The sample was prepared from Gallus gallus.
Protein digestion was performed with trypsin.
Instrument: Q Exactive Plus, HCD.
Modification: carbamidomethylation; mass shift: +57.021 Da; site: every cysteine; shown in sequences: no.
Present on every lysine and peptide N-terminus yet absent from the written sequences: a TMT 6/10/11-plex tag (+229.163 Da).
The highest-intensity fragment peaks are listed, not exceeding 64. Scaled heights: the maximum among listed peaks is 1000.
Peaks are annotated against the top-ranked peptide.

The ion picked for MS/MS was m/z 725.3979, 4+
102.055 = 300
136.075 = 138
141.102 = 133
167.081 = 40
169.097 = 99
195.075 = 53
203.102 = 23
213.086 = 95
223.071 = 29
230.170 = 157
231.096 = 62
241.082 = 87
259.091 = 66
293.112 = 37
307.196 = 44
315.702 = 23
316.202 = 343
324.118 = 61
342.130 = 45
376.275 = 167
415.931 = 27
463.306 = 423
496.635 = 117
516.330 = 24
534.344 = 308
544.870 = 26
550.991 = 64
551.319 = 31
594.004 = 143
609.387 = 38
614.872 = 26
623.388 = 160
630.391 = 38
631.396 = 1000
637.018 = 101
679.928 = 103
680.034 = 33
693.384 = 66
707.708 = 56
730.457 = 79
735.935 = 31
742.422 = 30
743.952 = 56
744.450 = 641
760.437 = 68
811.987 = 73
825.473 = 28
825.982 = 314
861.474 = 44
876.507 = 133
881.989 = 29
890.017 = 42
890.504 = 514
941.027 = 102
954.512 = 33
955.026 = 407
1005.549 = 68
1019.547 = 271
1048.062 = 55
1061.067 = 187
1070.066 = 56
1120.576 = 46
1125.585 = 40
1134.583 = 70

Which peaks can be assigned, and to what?
102.055 (imm(E)), 136.075 (imm(Y)), 141.102 (int(PA-CO)), 169.097 (int(PA)), 203.102 (int(ET-CO)), 213.086 (int(ET-H2O)), 230.170 (tag ion), 231.096 (int(ET)), 241.082 (int(EE-H2O)), 259.091 (int(EE)), 293.112 (int(EY)), 307.196 (y4-H2O++), 316.202 (y4++), 376.275 (y1), 415.931 (b6+++), 463.306 (y2), 496.635 (b8+++), 516.330 (y3-H2O), 534.344 (y3), 550.991 (b9+++), 594.004 (b10+++), 614.872 (b6-NH3++), 623.388 (b6++), 631.396 (y4), 637.018 (b11+++), 679.928 (b7++), 680.034 (b12+++), 735.935 (b8-NH3++), 742.422 (y5-H2O), 744.450 (b8++), 760.437 (y5), 825.982 (b9++), 881.989 (b10-NH3++), 890.504 (b10++), 955.026 (b11++), 1019.547 (b12++), 1061.067 (b13-H2O++), 1070.066 (b13++), 1125.585 (b14-H2O++), 1134.583 (b14++)

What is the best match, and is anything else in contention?
KRPYIEIEYEEETEPASK
How sure: high

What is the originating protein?
Protein MAK16 homolog (MAK16, A0A8V0Z2I9), residues 293 to 310.

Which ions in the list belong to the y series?
y1, y2, y3, y4 and y5.

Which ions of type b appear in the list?
b6, b7, b8, b9, b10, b11, b12, b13 and b14.

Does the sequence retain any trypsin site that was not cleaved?
After K1; 1 in total.